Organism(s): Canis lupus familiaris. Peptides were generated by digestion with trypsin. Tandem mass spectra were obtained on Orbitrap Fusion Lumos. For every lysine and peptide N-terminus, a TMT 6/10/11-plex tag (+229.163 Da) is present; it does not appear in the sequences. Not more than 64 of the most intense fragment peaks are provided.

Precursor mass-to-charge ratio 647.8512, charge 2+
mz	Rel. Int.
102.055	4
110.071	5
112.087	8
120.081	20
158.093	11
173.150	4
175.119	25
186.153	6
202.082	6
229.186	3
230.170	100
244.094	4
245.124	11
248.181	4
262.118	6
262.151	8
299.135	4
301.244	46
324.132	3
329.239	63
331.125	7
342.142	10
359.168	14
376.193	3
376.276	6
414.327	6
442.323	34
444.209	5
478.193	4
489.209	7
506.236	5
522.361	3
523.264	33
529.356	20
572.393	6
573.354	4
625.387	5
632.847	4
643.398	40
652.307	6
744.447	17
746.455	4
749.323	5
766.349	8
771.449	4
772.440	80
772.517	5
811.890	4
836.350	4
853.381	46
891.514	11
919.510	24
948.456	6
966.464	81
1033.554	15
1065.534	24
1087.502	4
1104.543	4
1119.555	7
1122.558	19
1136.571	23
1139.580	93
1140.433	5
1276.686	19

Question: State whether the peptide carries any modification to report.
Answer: Modifications to report: none.

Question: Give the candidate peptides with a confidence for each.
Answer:
- VISNEFNSR | 0.99

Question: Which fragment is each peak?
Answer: 102.06 is imm(E); 112.09 is imm(R-NH3); 120.08 is imm(F); 158.09 is y1-NH3; 175.12 is y1; 202.08 is int. SN; 230.17 is tag ion; 244.09 is int. NE; 245.12 is y2-NH3; 262.12 is int. FN; 262.15 is y2; 301.24 is a1; 329.24 is b1; 331.13 is int. SNE; 359.17 is y3-NH3; 376.19 is y3; 414.33 is a2; 442.32 is b2; 444.21 is int. ISNE; 478.19 is int. SNEF; 506.24 is y4-NH3; 523.26 is y4; 529.36 is b3; 625.39 is b4-H2O; 643.40 is b4; 652.31 is y5; 744.45 is a5; 749.32 is y6-NH3; 766.35 is y6; 772.44 is b5; 836.35 is y7-NH3; 853.38 is y7; 891.51 is a6; 919.51 is b6; 948.46 is y8-H2O; 966.46 is y8; 1033.55 is b7

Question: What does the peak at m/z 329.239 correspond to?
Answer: The peak at m/z 329.239 is b1: the first residue (V), charge 1+.

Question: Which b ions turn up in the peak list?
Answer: b1, b2, b3, b4, b5, b6 and b7.